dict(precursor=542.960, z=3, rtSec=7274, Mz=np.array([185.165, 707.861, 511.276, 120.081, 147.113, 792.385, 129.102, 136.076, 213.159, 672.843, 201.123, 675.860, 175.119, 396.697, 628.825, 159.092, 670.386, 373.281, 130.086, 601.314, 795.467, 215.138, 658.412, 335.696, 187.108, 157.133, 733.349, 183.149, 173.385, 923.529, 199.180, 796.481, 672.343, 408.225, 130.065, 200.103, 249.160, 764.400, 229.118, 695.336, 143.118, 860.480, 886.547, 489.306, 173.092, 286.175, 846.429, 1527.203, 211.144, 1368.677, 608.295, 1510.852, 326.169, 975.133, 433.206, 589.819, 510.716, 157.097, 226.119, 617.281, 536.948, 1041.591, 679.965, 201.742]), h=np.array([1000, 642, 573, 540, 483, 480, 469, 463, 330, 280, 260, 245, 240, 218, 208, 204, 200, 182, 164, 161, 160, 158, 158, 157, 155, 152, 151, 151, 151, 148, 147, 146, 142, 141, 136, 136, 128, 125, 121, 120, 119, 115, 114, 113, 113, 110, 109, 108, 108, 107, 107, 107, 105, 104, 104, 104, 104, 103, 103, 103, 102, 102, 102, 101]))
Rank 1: VLASWM[Oxidation]GAHAVDLLK
Posterior probability: 99%
Could also be: n/a
PTMs: oxidation on M6
Molecular formula: C74H119N19O20S
Calculated monoisotopic mass: 1625.8599 Da
Matched intensity: 36%
Bond coverage: 9 of 14
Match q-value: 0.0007
What each peak is: 147.113 -> y1, 373.281 -> y3, 658.412 -> y6, 795.467 -> y7, 923.529 -> y9, 628.825 -> y11²⁺, 672.343 -> y12²⁺, 707.861 -> y13²⁺, 764.400 -> y14²⁺, 213.159 -> b2, 129.102 -> y1-H2O, 130.086 -> y1-NH3, 675.860 -> y13-CH4SO²⁺, 185.165 -> a2, 159.092 -> immonium W

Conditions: Sample details: organism: human gut microbiota; material: fecal microbes (stool). The digestion used trypsin. MS/MS on Orbitrap Fusion, fragmentation by HCD.